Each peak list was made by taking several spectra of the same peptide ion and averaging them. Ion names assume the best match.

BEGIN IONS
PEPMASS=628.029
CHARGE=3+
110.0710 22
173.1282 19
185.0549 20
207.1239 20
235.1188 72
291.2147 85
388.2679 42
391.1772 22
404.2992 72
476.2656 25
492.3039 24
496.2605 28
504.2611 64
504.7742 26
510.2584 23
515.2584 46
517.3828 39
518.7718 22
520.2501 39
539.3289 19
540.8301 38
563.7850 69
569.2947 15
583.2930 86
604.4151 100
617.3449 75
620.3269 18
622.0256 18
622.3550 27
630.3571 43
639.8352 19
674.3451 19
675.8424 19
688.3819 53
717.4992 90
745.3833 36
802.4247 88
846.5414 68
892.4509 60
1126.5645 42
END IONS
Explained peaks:
291.2147  y(1)
404.2992  y(2)
517.3828  y(3)
604.4151  y(4)
717.4992  y(5)
846.5414  y(6)
492.3039  y(7)^2
540.8301  y(8)^2
391.1772  b(2)
504.2611  b(3)
617.3449  b(4)
688.3819  b(5)
802.4247  b(6)
518.7718  b(8)^2
583.2930  b(9)^2
639.8352  b(10)^2
510.2584  b(8)-17^2
674.3451  b(11)-18^2
476.2656  a(3)
622.0256  precursor-18^3
622.3550  precursor-17^3
207.1239  int(PH-28)
235.1188  int(PH)
110.0710  imm H
Candidate sequences:
1. (itraq4)-DMLLANPHELSLLK(itraq4) [firm, 99%]
Modifications: an iTRAQ 4-plex tag on the N-terminus and an iTRAQ 4-plex tag on K14
Formula: C79[13C]6H144N20[15N]2O23S
Calculated monoisotopic mass: 1881.0637 Da
Explained intensity: 68%
Backbone bonds with an ion: 12 of 13
Residues the ladder does not order: D1-M2

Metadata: The sample is from Plasmodium falciparum. Dissociation method: HCD.